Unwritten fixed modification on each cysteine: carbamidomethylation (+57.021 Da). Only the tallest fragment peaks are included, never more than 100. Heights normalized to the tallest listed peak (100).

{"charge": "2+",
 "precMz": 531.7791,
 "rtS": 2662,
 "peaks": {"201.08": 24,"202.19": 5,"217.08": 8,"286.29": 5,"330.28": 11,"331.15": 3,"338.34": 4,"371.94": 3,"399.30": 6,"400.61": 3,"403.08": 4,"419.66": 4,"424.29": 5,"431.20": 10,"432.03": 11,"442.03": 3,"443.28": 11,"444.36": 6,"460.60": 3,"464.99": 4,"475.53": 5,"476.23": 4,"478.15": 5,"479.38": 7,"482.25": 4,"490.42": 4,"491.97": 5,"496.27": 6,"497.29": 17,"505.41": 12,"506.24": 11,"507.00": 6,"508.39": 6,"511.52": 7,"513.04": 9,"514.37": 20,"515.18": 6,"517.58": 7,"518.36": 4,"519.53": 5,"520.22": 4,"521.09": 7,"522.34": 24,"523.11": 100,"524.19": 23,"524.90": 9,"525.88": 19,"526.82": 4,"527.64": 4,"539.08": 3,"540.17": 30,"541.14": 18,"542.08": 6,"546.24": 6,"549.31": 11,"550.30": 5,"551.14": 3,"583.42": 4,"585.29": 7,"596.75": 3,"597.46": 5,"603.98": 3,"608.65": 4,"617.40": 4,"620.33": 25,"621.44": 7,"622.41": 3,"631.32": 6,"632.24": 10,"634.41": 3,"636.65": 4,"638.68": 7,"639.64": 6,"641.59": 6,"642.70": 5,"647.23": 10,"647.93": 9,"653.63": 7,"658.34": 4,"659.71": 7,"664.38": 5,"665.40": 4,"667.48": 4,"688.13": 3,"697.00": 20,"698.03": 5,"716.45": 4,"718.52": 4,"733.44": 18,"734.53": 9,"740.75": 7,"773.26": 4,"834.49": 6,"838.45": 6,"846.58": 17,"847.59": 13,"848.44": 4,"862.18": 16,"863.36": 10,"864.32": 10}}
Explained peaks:
ion	m/z
b2	217.08
b3	330.28
b4	443.28
b5-H2O	496.27
b5	514.37
b5 13C	515.18
precursor-H2O^2	523.11
y5	549.31
y5 13C	550.30
b6	585.29
y6	620.33
y6 13C	621.44
y7	733.44
y7 13C	734.53
y8	846.58
Sequence: SELIAAMAEK 0.99
Modifications: none | Chemical formula: C45H79N11O16S | Precursor mass error: +0.9 ppm | Matched intensity: 30% | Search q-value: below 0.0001 | From protein: HU family DNA-binding protein (B2M23_07500, A0AAC9W269) | Protein's organism: Eubacterium limosum

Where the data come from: Sampled organism(s): Eubacterium limosum. Recorded for this sample: strain: ATCC 8486; material: cells; medium: defined medium with 50 mM proline betaine; treatment: growth substrate proline betaine. Enzyme used for proteolysis: trypsin. MS used: Orbitrap Fusion. Fragments were measured at unit resolution, so match them within 0.5 m/z.